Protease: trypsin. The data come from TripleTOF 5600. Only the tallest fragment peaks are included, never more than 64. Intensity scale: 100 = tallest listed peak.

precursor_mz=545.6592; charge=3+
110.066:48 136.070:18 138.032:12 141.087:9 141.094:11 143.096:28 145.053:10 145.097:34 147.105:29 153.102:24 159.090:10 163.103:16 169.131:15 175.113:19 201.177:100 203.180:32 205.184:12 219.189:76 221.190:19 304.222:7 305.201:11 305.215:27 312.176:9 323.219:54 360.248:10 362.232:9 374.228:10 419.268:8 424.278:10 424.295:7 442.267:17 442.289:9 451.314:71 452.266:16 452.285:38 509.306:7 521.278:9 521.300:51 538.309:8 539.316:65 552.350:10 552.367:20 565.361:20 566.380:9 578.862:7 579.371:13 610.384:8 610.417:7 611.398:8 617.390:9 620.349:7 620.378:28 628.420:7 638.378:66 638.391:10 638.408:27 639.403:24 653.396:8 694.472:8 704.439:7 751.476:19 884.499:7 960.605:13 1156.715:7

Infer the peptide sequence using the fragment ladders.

Given a precursor m/z of 545.6592 and a charge of 3+, the neutral mass equals 1633.956 Da.

We read the y series from the C-terminus, starting from water plus a proton (19.018):
y1 451.314: +432.296 = K(+304.21)
y2 552.367: +101.053 = T
y? 884.499: +332.132 = an unassigned stretch
From the end of the y ladder to the whole peptide (MH+): 750.46 = an unassigned stretch

b series, read from the N-terminus, beginning at a proton (1.007):
b1 452.285: +451.278 = F with the terminal +304.21
b2 539.316: +87.031 = S
b3 638.378: +99.062 = V
b4 751.476: +113.098 = L/I

The steps fix [iTRAQ8plex]-FSVL[gap 332.132]TK[iTRAQ8plex], where a mass stands for residues that they leave open. L is written for L/I.

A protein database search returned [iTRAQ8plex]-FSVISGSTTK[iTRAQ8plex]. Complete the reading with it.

332.132 = SGST (calculated 332.133)
Its calculated mass is 1633.950 Da, and the precursor gives 1633.956.

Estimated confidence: high, 99%
Interpreted peaks:
451.31: y1+
552.37: y2+
884.50: y6+
452.29: b1+
539.32: b2+
638.38: b3+
751.48: b4+
521.30: b2-H2O+
620.38: b3-H2O+
610.38: a3+
305.22: intact tag